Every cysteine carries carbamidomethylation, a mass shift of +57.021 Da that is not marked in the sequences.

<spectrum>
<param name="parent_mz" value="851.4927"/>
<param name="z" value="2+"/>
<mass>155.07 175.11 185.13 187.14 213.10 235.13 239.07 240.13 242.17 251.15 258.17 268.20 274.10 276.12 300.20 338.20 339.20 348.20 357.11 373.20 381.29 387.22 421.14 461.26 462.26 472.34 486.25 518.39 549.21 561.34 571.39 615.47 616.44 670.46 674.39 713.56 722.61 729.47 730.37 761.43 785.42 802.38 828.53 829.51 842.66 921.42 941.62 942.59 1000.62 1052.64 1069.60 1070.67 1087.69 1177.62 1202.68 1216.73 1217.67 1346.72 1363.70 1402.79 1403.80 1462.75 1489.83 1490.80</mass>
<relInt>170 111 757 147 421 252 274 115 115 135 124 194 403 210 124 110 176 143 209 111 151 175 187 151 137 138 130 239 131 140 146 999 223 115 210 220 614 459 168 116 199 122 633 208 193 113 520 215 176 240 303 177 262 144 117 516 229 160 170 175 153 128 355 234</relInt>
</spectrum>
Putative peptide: VLSGEFQIVNPHLLK(+8), probability 99%
Calculated monoisotopic mass: 1700.9705 Da
Precursor mass error: +0.2 ppm
Protein match: Ribonucleoside-diphosphate reductase large subunit (RRM1, P23921)
Location: 629-643
Taxon: Homo sapiens
Residues whose order the peaks leave open: V1-L2
Peak labels: y1 at 155.07, a2 at 185.13, b2 at 213.10, y2-NH3 at 251.15, y2 at 268.20, b3 at 300.20, b4-H2O at 339.20, b4 at 357.11, y3 at 381.29, b5 at 486.25, y4 at 518.39, y5 at 615.47, y5 isotope at 616.44, y6 at 729.47, y6 isotope at 730.37, b7 at 761.43, y7 at 828.53, y7 isotope at 829.51, p-H2O++ at 842.66, y8 at 941.62, y8 isotope at 942.59, y9-NH3 at 1052.64, y9 at 1069.60, y9 isotope at 1070.67, b10 at 1087.69, y10 at 1216.73, y10 isotope at 1217.67, y12 at 1402.79, y12 isotope at 1403.80, y13 at 1489.83, y13 isotope at 1490.80

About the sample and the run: Species of origin: Homo sapiens. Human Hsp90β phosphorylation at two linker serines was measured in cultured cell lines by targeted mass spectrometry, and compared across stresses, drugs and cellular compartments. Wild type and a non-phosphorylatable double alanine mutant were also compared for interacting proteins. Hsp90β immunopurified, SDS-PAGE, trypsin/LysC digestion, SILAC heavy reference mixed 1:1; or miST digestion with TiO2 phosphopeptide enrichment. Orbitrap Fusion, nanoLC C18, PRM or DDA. The instrument in this experiment was Orbitrap Fusion. Fragment tolerance: 0.5 m/z.